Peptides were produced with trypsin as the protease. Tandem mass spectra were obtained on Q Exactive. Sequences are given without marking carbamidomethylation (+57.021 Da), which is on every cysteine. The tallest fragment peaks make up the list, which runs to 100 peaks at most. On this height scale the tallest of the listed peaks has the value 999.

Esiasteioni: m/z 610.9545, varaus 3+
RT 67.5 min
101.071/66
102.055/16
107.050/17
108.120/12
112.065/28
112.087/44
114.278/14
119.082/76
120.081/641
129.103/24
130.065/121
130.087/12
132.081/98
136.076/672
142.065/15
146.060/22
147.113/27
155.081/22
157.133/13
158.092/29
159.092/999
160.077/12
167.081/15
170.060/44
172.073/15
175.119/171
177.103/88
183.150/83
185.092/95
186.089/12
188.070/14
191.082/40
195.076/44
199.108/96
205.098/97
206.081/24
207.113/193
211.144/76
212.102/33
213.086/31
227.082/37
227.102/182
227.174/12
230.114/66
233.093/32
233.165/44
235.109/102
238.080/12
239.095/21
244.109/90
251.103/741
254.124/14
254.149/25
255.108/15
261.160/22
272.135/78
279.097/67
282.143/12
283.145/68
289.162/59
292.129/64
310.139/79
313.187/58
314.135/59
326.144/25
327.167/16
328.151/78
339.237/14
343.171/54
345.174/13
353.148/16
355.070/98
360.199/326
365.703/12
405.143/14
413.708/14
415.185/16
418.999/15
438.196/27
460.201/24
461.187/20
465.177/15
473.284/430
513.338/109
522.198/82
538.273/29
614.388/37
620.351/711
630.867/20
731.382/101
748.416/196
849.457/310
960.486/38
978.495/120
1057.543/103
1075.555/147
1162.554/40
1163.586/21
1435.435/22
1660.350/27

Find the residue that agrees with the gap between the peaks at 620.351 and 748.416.
The residue matching the gap of 128.065 is glutamine (Q), residue mass 128.059.

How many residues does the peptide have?
The peptide is 15 residues long.

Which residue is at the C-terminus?
Arginine [R].

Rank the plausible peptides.
DYWGFSPETQFLANR - 99%

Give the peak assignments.
159.09 Imm-W, 251.10 a2, 620.35 y5, 136.08 Imm-Y, 120.08 Imm-F, 473.28 y4, 360.20 y3, 849.46 y7, 748.42 y6, 207.11 internal FS-28, 227.10 internal PE, 175.12 y1, 1075.56 y9, 978.50 y8, 1057.54 y9-18, 235.11 internal FS, 731.38 y6-17, 205.10 internal GF, 199.11 internal PE-28, 185.09 internal SP, 244.11 internal WG, 177.10 internal GF-28, 522.20 b4, 310.14 internal PET-18, 328.15 internal PET, 272.14 y2-17, 279.10 b2, 230.11 internal TQ, 101.07 Imm-Q, 292.13 internal GFS, 289.16 y2, 314.14 internal SPE, 343.17 y3-17, 112.09 Imm-R-17, 233.17 internal FL-28, 960.49 y8-18, 212.10 internal TQ-18, 158.09 y1-17, 261.16 internal FL, 415.19 internal SPET, 102.06 Imm-E, 465.18 b3, 167.08 internal SP-18, 186.09 internal AN

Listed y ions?
y1, y2, y3, y4, y5, y6, y7, y8 and y9.

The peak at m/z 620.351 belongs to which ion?
The identity of the m/z 620.351 peak is y5: the last 5 residues (FLANR), charge 1+.

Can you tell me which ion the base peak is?
The ion at m/z 159.092 is Imm-W, corresponding to the immonium ion of tryptophan.